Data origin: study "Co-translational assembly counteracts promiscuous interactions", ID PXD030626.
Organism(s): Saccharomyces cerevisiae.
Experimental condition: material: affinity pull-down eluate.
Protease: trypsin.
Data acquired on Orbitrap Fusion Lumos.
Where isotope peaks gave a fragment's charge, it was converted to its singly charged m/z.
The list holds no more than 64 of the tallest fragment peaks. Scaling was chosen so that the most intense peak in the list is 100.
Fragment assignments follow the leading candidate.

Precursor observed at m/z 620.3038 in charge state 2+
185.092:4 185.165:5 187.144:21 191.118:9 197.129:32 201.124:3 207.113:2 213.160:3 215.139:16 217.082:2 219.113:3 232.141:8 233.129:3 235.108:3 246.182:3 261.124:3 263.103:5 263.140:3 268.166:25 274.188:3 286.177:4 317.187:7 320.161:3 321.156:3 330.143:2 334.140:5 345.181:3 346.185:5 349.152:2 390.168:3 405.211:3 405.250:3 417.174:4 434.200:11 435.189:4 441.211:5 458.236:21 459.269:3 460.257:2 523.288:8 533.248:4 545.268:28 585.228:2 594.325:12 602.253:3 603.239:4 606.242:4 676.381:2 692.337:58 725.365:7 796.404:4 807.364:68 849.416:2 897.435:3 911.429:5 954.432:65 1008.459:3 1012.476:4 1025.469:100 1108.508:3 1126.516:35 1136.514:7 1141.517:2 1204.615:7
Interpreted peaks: 232.141 y2, 458.236 y4, 545.268 y5, 692.337 y6, 807.364 y7, 954.432 y8, 1025.469 y9, 1126.516 y10, 215.139 b2, 286.177 b3, 1008.459 b9, 441.211 y4-NH3, 1108.508 y10-H2O, 197.129 b2-H2O, 268.166 b3-H2O, 187.144 a2, 185.092 internal SP, 191.118 internal AF-CO, 207.113 internal FS-CO, 219.113 internal AF, 235.108 internal FS, 263.103 internal FD, 320.161 internal TAF, 334.140 internal AFD, 435.189 internal TAFD
Shortlist:
#1 ITAFDFSPEGR	99%
Mods: none
Formula: C56H82N14O18
Monoisotopic mass: 1238.5932 Da
Precursor error: -0.1 ppm
Explained intensity: 77%
Protein: U3 small nucleolar RNA-associated protein 21 (UTP21, Q06078)
Position in protein: 588-598
Precursor neutral mass: 1238.593 Da
Order not shown by the fragments: P8-E9, G10-R11